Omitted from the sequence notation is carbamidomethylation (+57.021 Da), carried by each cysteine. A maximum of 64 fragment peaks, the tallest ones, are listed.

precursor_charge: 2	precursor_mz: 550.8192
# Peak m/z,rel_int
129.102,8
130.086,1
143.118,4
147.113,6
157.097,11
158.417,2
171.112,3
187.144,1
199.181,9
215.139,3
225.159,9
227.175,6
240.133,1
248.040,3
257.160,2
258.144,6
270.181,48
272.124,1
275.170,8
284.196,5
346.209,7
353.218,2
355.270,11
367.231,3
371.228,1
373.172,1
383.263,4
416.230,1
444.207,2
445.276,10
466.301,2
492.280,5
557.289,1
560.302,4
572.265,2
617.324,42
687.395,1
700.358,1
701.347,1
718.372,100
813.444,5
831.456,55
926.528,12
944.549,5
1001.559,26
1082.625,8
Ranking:
1) VGLLTGDVAQK: 99%
Formula: C48H85N13O16; Error: +0.1 ppm; Backbone bonds with an ion: 10 of 10; Protein match: ATP-dependent RNA helicase RhlB (rhlB, Q8XAT4)
Labelled peaks: 129.102: a2, 130.086: y1-NH3, 143.118: internal GL-CO, 147.113: y1, 157.097: b2, 171.112: internal GL, 187.144: internal LT-CO, 199.181: internal LL-CO, 215.139: internal LT, 227.175: internal LL, 257.160: y2-H2O, 258.144: y2-NH3, 270.181: b3, 272.124: internal GDV, 275.170: y2, 284.196: internal GLL, 346.209: y3, 355.270: a4, 373.172: internal TGDV, 383.263: b4, 416.230: y8 2+, 445.276: y4, 466.301: b5-H2O, 492.280: y10-H2O 2+, 560.302: y5, 617.324: y6, 700.358: y7-H2O, 701.347: y7-NH3, 718.372: y7, 813.444: y8-H2O, 831.456: y8, 926.528: y9-H2O, 944.549: y9, 1001.559: y10

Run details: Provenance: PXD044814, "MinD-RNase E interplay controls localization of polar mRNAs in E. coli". The sample material stems from Escherichia coli. Recorded for this sample: strain: chi1488 (minicell-producing); material: minicells (cell poles); extract: anti-GFP pull-down of MS2-GFP-bound RNA, on-bead tryptic digest. The protease used was trypsin. Spectrometer: Q Exactive Plus. The software merged each recognised isotope cluster into one peak at charge 1.